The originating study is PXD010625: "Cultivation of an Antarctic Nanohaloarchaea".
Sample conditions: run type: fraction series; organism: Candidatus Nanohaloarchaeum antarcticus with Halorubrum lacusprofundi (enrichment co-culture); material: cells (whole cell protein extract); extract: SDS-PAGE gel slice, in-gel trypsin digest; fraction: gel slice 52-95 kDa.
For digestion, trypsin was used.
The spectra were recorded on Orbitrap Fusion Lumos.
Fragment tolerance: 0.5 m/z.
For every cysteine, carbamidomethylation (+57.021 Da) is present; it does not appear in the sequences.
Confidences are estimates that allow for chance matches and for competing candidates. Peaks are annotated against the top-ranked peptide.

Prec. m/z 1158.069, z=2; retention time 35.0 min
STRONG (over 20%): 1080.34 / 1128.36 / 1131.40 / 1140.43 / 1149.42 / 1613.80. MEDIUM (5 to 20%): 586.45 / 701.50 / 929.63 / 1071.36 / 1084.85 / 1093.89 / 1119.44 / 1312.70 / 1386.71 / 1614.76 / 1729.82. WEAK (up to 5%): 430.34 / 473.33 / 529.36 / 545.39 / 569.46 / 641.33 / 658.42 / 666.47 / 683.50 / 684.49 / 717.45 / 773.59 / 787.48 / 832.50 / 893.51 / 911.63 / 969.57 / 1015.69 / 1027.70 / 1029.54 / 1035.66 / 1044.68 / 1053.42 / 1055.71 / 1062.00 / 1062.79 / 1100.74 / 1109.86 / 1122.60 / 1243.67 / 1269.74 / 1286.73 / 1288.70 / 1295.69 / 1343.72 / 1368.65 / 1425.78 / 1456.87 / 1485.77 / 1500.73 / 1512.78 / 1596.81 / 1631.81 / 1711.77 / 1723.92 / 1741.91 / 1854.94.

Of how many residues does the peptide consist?
A total of 19 residues.

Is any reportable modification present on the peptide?
The answer is no.

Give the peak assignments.
mz,ion
430.34,y4
529.36,b4
569.46,y5-NH3
586.45,y5
641.33,b5-NH3
658.42,b5
683.50,y6-H2O
684.49,y6-NH3
701.50,y6
787.48,b6
911.63,y8-H2O
929.63,y8
1029.54,b8
1044.68,y9
1071.36,b18 2+
1140.43,b9-H2O
1149.42,prec-H2O 2+
1243.67,a10
1269.74,y11-NH3
1286.73,y11
1368.65,b11-H2O
1386.71,b11
1596.81,b13-H2O
1614.76,b13
1711.77,b14-H2O
1729.82,b14

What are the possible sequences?
EGWREEIEELDIDDRLAAR
Chance of being right: 0.99
Close rivals: -

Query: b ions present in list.
b4, b5, b6, b8, b11, b13, b14 and b18.

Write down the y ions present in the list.
y4, y5, y6, y8, y9 and y11.

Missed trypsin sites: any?
2 found, after R4 and R15.